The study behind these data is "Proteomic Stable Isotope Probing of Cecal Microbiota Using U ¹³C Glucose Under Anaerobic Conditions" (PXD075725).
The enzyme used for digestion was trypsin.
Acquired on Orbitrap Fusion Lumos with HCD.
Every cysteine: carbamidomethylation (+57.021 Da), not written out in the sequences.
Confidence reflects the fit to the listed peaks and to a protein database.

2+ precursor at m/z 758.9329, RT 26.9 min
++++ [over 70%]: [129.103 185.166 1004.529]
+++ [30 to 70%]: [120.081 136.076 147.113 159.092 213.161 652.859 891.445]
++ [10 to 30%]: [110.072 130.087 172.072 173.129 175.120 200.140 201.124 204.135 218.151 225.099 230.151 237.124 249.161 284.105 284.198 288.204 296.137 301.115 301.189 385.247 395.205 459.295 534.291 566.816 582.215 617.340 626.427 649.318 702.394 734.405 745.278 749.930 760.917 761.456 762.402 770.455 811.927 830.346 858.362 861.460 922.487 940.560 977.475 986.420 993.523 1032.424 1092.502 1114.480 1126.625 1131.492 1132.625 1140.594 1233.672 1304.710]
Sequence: IVATKLELDASSAAK, probability 99%
Modifications: none
Calculated monoisotopic mass: 1515.8508 Da
Backbone bonds with an ion: 11 of 14
Residues whose order the peaks leave open: A10-A13
Peak labels: 129.103 (y1-H2O+), 130.087 (y1-NH3+), 147.113 (y1+), 185.166 (a2+), 200.140 (y2-H2O+), 201.124 (y2-NH3+), 213.161 (b2+), 218.151 (y2+), 230.151 (internal TK), 284.198 (b3+), 301.189 (internal ATK), 385.247 (b4+), 534.291 (y6+), 566.816 (y11++), 617.340 (y12++), 626.427 (b6+), 649.318 (y7+), 652.859 (y13++), 702.394 (y14++), 749.930 (p-H2O++), 762.402 (y8+), 891.445 (y9+), 1004.529 (y10+), 1132.625 (y11+), 1233.672 (y12+), 1304.710 (y13+)